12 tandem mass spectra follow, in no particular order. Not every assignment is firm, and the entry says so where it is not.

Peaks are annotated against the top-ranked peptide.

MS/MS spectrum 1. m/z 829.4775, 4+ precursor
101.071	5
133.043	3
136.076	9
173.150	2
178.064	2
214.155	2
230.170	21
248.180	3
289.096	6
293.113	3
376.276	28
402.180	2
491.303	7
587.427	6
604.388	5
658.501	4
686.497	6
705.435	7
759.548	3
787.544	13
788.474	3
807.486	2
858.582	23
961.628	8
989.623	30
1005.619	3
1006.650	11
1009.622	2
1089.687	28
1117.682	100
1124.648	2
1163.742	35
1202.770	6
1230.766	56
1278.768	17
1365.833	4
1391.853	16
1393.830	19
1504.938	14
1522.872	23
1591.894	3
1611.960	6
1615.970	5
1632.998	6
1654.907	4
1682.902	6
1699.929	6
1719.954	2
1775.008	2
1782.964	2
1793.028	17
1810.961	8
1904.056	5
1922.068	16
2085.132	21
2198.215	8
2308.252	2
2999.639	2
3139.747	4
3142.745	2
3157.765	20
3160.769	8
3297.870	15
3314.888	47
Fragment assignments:
  376.28 y1 +K(tmt)
  491.30 y2 +D
  604.39 y3 +L
  705.44 y4 +T
  1163.74 y6 +K(tmt)T
  1278.77 y7 +D
  1391.85 y8 +I
  1504.94 y9 +L
  1633.00 y10 +Q
  1793.03 y11 +C(cam)
  1922.07 y12 +E
  2085.13 y13 +Y
  2198.22 y14 +L
  587.43 b1 +(tmt)-K(tmt)
  686.50 b2 +V
  787.54 b3 +T
  858.58 b4 +A
  989.62 b5 +M
  1117.68 b6 +Q
  1230.77 b7 +L
  1393.83 b8 +Y
  1522.87 b9 +E
  1682.90 b10 +C(cam)
  1810.96 b11 +Q
  788.47 y5-H2O
  1615.97 y10-NH3
  1775.01 y11-H2O
  1904.06 y12-H2O
  2308.25 y15-H2O
  658.50 a2
  759.55 a3
  961.63 a5
  1089.69 a6
  1202.77 a7
  1365.83 a8
  1654.91 a10
  1782.96 a11
  3314.89 precursor
  289.10 int. C(cam)Q
  293.11 int. YE
  402.18 int. C(cam)QL
  101.07 Q immonium
  133.04 C(cam) immonium
  136.08 Y immonium
  230.17 whole tag
Proposed peptides: {"(tmt)-K(tmt)VTAMQLYEC(cam)QLIDK(tmt)TTLDK(tmt)": "99%"}
Monoisotopic mass: 3313.8801 Da | Bonds covered: 18 of 19 | Observed mass: 3313.881 Da

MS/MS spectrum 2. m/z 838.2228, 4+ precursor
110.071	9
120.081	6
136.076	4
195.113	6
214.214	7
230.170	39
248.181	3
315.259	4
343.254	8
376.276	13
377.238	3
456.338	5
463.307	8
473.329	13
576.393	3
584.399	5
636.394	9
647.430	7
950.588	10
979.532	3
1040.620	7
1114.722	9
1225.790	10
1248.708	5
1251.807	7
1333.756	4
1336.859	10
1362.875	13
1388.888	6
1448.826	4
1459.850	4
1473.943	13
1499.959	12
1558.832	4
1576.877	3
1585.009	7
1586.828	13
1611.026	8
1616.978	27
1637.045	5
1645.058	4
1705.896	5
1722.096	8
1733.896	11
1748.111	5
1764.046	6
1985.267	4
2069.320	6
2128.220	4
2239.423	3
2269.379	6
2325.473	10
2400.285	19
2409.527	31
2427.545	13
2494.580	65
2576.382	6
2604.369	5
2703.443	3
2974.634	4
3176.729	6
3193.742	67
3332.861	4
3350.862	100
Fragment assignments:
  376.28 y1 +K(tmt)
  463.31 y2 +S
  576.39 y3 +L
  647.43 y4 +A
  950.59 y7 +GFV
  1616.98 y11
  1764.05 y12 +F
  377.24 b1 +(tmt)-F
  1586.83 b9
  1733.90 b10 +F
  2400.29 b14
  2604.37 b16 +GF
  2703.44 b17 +V
  1558.83 a9
  1705.90 a10
  2576.38 a16
  120.08 F immonium
  230.17 whole tag
Proposed peptides: {"(tmt)-FNFGEEEFK(tmt)FPPK(tmt)DGFVALSK(tmt)": "90%"}
Monoisotopic mass: 3348.8570 Da | Bonds covered: 9 of 20 | Observed mass: 3348.862 Da

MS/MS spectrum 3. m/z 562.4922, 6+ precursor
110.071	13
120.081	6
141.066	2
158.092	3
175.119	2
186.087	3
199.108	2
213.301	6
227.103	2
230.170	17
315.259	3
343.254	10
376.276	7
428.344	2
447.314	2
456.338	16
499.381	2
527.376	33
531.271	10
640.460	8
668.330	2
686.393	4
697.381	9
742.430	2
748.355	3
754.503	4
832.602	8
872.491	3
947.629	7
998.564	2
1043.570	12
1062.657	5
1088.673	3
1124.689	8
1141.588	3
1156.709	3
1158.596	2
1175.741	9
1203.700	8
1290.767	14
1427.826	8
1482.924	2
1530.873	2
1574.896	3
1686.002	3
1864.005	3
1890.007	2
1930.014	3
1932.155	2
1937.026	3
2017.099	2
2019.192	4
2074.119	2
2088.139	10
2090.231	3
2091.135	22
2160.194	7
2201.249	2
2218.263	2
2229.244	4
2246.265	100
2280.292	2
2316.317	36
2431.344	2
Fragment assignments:
  376.28 y1 +K(tmt)
  832.60 y3 +VK(tmt)
  947.63 y4 +D
  1062.66 y5 +D
  1175.74 y6 +I
  1290.77 y7 +D
  1427.83 y8 +H
  1574.90 y9 +F
  1932.16 y10 +K(tmt)
  2019.19 y11 +S
  2090.23 y12 +A
  2316.32 y14 +PE
  2431.34 y15 +D
  343.25 b1 +(tmt)-L
  456.34 b2 +I
  527.38 b3 +A
  640.46 b4 +I
  754.50 b5 +N
  2201.25 y13-H2O
  315.26 a1
  428.34 a2
  499.38 a3
  158.09 int. NA-CO
  186.09 int. NA
  199.11 int. PE-CO
  227.10 int. PE
  742.43 int. PEASK(tmt)
  110.07 H immonium
  120.08 F immonium
  230.17 whole tag
Proposed peptides: {"(tmt)-LIAINANDPEASK(tmt)FHDIDDVK(tmt)K(tmt)": "99%"}
Monoisotopic mass: 3368.9115 Da | Bonds covered: 18 of 21 | Observed mass: 3368.910 Da

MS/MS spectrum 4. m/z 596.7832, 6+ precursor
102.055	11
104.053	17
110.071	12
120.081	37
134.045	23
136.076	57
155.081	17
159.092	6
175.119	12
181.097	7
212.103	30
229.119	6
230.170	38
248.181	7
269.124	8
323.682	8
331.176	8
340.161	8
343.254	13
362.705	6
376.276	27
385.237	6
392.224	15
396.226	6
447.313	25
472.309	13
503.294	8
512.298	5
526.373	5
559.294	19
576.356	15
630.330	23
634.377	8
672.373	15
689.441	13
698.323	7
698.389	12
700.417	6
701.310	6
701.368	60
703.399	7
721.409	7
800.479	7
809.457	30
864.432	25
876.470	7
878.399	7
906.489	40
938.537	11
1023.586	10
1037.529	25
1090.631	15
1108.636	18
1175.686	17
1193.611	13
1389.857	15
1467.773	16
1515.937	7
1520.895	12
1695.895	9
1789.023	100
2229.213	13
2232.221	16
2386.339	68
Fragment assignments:
  134.05 y1 +D
  343.25 b1 +(tmt)-L
  634.38 b3 +YQ
  721.41 b4 +S
  906.49 b7 +AGG
  1037.53 b8 +M
  703.40 b4-H2O
  212.10 int. PGG
  269.12 int. PGGG
  340.16 int. PGGGA
  102.06 E immonium
  104.05 M immonium
  120.08 F immonium
  136.08 Y immonium
  230.17 whole tag
Proposed peptides: {"(tmt)-LYQSAGGMPGGMPGGFPGGGAPPSGGASSGPTIEEVD": "60%"}
Observed mass: 3574.656 Da

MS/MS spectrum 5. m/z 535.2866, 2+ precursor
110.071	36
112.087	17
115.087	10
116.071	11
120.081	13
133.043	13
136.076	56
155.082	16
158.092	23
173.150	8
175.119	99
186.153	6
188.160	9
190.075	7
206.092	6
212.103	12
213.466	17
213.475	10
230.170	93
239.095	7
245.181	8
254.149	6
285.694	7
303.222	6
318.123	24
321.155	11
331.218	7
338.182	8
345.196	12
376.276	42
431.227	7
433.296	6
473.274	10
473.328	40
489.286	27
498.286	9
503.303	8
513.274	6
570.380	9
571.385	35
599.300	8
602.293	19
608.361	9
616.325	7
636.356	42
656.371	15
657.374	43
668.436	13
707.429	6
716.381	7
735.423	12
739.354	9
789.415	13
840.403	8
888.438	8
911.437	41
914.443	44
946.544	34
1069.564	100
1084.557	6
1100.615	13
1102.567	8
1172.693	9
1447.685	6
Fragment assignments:
  175.12 y1 +R
  739.35 y6
  331.22 b1 +(tmt)-T
  489.29 b3 +AS
  636.36 b4 +F
  735.42 b5 +V
  158.09 y1-NH3
  318.12 y2-NH3
  303.22 a1
  608.36 a4
  707.43 a5
  1069.56 precursor
  112.09 R-NH3 immonium
  120.08 F immonium
  133.04 C(cam) immonium
  230.17 whole tag
Proposed peptides: {"(tmt)-TASFVC(cam)R": "95%"}
Monoisotopic mass: 1068.5589 Da | Bonds covered: 5 of 6 | Observed mass: 1068.559 Da

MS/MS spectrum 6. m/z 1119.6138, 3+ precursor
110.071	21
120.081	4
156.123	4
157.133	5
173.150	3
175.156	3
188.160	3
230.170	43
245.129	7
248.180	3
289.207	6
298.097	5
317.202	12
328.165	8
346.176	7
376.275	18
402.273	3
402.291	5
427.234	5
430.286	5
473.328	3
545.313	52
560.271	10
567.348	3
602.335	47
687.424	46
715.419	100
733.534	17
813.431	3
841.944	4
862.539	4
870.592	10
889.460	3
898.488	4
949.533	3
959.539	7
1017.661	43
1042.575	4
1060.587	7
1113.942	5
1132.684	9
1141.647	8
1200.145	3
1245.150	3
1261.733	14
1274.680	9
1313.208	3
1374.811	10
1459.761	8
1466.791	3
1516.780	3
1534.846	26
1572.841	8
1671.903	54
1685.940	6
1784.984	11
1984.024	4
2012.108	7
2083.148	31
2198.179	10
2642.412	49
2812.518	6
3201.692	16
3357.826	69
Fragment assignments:
  376.28 y1 +K(tmt)
  733.53 y2 +K(tmt)
  870.59 y3 +H
  1017.66 y4 +F
  1132.68 y5 +D
  1261.73 y6 +E
  1374.81 y7 +I
  1534.85 y8 +C(cam)
  1671.90 y9 +H
  1784.98 y10 +I
  949.53 y11++ +L
  2012.11 y13 +GG
  2083.15 y14 +A
  2198.18 y15 +D
  2642.41 y19
  2812.52 y21 +GI
  317.20 b1 +(tmt)-S
  430.29 b2 +L
  545.31 b3 +D
  602.34 b4 +G
  715.42 b5 +I
  959.54 b7 +PF
  1060.59 b8 +T
  1274.68 b10 +VD
  1459.76 b13 +AGG
  1572.84 b14 +L
  1685.94 b15 +I
  1313.21 y19-NH3++
  1042.58 b8-H2O
  1141.65 b9-H2O
  289.21 a1
  402.29 a2
  687.42 a5
  1113.94 precursor-NH3+++
  245.13 int. PF
  298.10 int. HC(cam)
  328.17 int. PFT-H2O
  346.18 int. PFT
  560.27 int. PFTVD
  110.07 H immonium
  120.08 F immonium
  230.17 whole tag
Proposed peptides: {"(tmt)-SLDGIPFTVDAGGLIHC(cam)IEDFHK(tmt)K(tmt)": "99%"}
Monoisotopic mass: 3355.8207 Da | Bonds covered: 21 of 23 | Observed mass: 3355.820 Da

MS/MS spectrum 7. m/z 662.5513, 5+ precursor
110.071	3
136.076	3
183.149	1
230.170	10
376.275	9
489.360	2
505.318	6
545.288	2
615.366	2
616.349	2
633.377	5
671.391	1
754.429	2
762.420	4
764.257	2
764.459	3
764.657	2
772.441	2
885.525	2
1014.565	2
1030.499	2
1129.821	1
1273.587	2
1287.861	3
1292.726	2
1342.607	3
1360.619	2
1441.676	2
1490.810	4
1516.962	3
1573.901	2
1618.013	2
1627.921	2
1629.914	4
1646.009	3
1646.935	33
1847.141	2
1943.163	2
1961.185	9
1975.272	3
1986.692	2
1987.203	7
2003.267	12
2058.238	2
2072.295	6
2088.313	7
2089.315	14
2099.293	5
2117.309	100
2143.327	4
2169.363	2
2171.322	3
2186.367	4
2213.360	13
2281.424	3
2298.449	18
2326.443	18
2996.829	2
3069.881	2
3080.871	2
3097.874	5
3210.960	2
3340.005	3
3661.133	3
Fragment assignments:
  376.28 y1 +K(tmt)
  489.36 y2 +L
  1292.73 y9
  1573.90 y12 +PAL
  1273.59 b9
  1360.62 b10 +S
  1342.61 b10-H2O
  1441.68 b11-H2O
  110.07 H immonium
  136.08 Y immonium
  230.17 whole tag
Proposed peptides: {"(tmt)-VETVHC(cam)SAC(cam)SVYIPALHSSVQQHLK(tmt)": "90%"}
Monoisotopic mass: 3307.7211 Da | Bonds covered: 6 of 24 | Observed mass: 3307.720 Da

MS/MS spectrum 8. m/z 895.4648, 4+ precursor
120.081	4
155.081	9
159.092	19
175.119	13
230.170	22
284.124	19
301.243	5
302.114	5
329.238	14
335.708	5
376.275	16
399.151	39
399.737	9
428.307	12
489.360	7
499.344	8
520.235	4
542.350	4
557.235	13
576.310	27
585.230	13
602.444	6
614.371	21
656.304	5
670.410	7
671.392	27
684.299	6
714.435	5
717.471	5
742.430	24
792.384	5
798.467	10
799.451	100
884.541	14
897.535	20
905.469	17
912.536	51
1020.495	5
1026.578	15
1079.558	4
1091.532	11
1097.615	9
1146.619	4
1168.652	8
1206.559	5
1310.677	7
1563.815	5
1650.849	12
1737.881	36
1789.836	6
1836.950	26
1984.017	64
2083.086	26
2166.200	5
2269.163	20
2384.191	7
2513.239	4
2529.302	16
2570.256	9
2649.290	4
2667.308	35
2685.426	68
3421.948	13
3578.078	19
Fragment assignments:
  175.12 y1 +R
  576.31 y5
  792.38 y7 +TD
  905.47 y8 +L
  1020.50 y9 +D
  1091.53 y10 +A
  1206.56 y11 +D
  1563.82 y12 +K(tmt)
  1650.85 y13 +S
  1737.88 y14 +S
  1836.95 y15 +V
  1984.02 y16 +F
  2083.09 y17 +V
  2269.16 y18 +W
  2384.19 y19 +D
  2513.24 y20 +E
  2570.26 y21 +G
  2667.31 y22 +P
  329.24 b1 +(tmt)-V
  428.31 b2 +V
  499.34 b3 +A
  614.37 b4 +D
  671.39 b5 +G
  742.43 b6 +A
  799.45 b7 +G
  912.54 b8 +L
  1310.68 b12
  2649.29 y22-H2O
  301.24 a1
  714.44 a6
  884.54 a8
  155.08 int. PG
  284.12 int. PGE
  302.11 int. DW
  399.15 int. PGED
  585.23 int. PGEDW
  684.30 int. PGEDWV
  120.08 F immonium
  159.09 W immonium
  230.17 whole tag
Proposed peptides: {"(tmt)-VVADGAGLPGEDWVFVSSK(tmt)DADLTDTAQTR": "99%"}
Monoisotopic mass: 3577.8306 Da | Bonds covered: 25 of 29 | Observed mass: 3577.830 Da

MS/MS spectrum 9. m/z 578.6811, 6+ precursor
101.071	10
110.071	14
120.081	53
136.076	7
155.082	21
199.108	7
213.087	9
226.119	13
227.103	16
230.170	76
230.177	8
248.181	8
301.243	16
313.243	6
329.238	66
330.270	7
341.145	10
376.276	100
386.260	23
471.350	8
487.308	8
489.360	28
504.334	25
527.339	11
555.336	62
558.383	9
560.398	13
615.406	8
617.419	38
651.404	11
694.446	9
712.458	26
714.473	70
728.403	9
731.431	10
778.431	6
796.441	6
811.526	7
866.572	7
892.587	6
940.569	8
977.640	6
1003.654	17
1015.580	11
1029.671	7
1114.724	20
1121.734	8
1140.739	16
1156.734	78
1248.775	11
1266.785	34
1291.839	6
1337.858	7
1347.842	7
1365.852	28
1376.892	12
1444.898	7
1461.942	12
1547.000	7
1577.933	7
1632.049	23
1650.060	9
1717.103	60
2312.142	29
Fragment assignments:
  376.28 y1 +K(tmt)
  489.36 y2 +I
  560.40 y3 +A
  617.42 y4 +G
  714.47 y5 +P
  940.57 y7 +PE
  1444.90 y9 +K(tmt)F
  329.24 b1 +(tmt)-V
  555.34 b3 +PE
  796.44 b6 +PGS
  1266.79 b8 +IK(tmt)
  1365.85 b9 +V
  1577.93 b11 +PD
  471.35 y2-H2O
  778.43 b6-H2O
  1248.78 b8-H2O
  1347.84 b9-H2O
  301.24 a1
  527.34 a3
  1337.86 a9
  155.08 int. PG
  199.11 int. PE-CO
  213.09 int. PD
  226.12 int. PGA
  227.10 int. PE
  341.15 int. PDQ
  558.38 int. SIK(tmt)
  615.41 int. GSIK(tmt)
  712.46 int. PGSIK(tmt)
  731.43 int. K(tmt)FPE
  811.53 int. PGSIK(tmt)V
  101.07 Q immonium
  120.08 F immonium
  230.17 whole tag
Proposed peptides: {"(tmt)-VPEPGSIK(tmt)VPDQGFIK(tmt)FPEPGAIK(tmt)": "99%"}
Monoisotopic mass: 3466.0411 Da | Bonds covered: 13 of 23 | Observed mass: 3466.043 Da

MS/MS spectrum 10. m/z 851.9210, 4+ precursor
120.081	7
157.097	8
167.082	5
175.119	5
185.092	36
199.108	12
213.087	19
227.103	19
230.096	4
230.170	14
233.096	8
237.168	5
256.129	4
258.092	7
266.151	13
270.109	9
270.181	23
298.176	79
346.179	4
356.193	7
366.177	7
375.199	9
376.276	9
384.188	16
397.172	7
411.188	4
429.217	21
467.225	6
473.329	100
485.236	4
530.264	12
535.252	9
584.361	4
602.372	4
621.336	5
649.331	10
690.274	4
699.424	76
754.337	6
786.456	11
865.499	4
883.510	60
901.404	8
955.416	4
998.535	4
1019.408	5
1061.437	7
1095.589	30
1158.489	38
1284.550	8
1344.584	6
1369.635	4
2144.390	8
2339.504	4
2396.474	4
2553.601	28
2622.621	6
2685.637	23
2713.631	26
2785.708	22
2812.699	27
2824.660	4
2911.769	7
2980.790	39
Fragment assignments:
  376.28 y1 +K(tmt)
  473.33 y2 +P
  237.17 y2++
  602.37 y3 +E
  699.42 y4 +P
  786.46 y5 +S
  883.51 y6 +P
  998.54 y7 +D
  1095.59 y8 +P
  185.09 b2 +(ac)-AA
  298.18 b3 +L
  429.22 b4 +M
  530.26 b5 +T
  584.36 y3-H2O
  865.50 y6-H2O
  167.08 b2-H2O
  157.10 a2
  270.18 a3
  199.11 int. TP
  213.09 int. PD
  227.10 int. PE
  233.10 int. MT
  256.13 int. TPG
  266.15 int. APP
  270.11 int. PGD
  346.18 int. LMT
  384.19 int. PGTGA
  397.17 int. PDPS
  411.19 int. PSPE
  535.25 int. PPAPGD
  120.08 F immonium
  230.17 whole tag
Proposed peptides: {"(ac)-AALMTPGTGAPPAPGDFSGEGSQGLPDPSPEPK(tmt)": "90%"}
Monoisotopic mass: 3403.6445 Da | Bonds covered: 12 of 32 | Observed mass: 3403.655 Da

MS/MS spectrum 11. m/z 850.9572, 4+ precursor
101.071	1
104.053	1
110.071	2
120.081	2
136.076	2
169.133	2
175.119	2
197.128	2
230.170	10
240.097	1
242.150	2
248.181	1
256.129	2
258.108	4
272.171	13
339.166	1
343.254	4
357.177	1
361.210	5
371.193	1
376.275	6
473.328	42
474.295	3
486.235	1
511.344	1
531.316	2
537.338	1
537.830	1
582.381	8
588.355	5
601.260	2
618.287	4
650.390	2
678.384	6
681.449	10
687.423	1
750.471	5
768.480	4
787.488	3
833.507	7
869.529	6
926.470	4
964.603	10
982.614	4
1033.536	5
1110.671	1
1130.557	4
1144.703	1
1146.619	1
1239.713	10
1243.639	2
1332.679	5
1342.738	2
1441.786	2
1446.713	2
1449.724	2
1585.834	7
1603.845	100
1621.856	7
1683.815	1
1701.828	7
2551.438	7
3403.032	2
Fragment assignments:
  376.28 y1 +K(tmt)
  473.33 y2 +P
  588.36 y3 +D
  687.42 y4 +V
  1033.54 y8
  1146.62 y9 +I
  1342.74 y11 +PV
  1603.85 y13 +FN
  343.25 b1 +(tmt)-L
  511.34 b3 +PA
  582.38 b4 +A
  681.45 b5 +V
  768.48 b6 +S
  869.53 b7 +T
  982.61 b8 +L
  1110.67 b9 +Q
  1239.71 b10 +E
  1441.79 b12 +MA
  1585.83 y13-H2O
  750.47 b6-H2O
  964.60 b8-H2O
  169.13 int. PV-CO
  197.13 int. PV
  240.10 int. QE-H2O
  242.15 int. LQ
  256.13 int. PGT
  258.11 int. QE
  357.18 int. PGTT
  371.19 int. LQE
  618.29 int. PGTTFN
  101.07 Q immonium
  104.05 M immonium
  120.08 F immonium
  230.17 whole tag
Proposed peptides: {"(tmt)-LPAAVSTLQEMAPGTTFNPVIGDSSVDPK(tmt)": "99%"}
Monoisotopic mass: 3399.8002 Da | Bonds covered: 18 of 28 | Observed mass: 3399.800 Da

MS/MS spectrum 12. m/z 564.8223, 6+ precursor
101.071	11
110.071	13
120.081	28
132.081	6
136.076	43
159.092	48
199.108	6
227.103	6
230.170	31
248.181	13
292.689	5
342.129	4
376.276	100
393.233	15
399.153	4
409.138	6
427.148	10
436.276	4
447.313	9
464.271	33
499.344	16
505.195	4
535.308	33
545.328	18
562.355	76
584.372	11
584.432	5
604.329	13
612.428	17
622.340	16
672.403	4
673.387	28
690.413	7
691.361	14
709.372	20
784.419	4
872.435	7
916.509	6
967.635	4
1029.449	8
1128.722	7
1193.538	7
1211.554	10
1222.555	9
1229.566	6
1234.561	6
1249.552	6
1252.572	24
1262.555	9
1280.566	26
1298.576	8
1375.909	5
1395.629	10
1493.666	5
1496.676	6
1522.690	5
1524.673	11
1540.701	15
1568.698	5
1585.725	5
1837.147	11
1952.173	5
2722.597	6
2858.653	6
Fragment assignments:
  376.28 y1 +K(tmt)
  967.64 y4 +AYK(tmt)
  1375.91 y8
  1837.15 y12
  1952.17 y13 +D
  342.13 int. PDE
  110.07 H immonium
  120.08 F immonium
  136.08 Y immonium
  230.17 whole tag
Proposed peptides: {"(tmt)-APDELHYTYLDTFGRPVIVAYK(tmt)K(tmt)": "60%"}
Observed mass: 3382.890 Da

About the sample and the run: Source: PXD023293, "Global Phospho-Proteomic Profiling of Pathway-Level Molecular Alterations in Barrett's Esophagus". Source species: Homo sapiens. Pilot study mapping proteome and phosphoproteome changes in Barrett's esophagus lesions versus paired adjacent normal squamous tissue and biopsies from non-Barrett's patients. Two cohorts of ten biopsies each (discovery, deeply fractionated; validation, shallow) were TMT-multiplexed, with phosphopeptide enrichment. The sample was digested using trypsin. MS used: Q Exactive HF-X. Processing: isotope clusters collapsed and converted to charge 1; other peaks left as measured.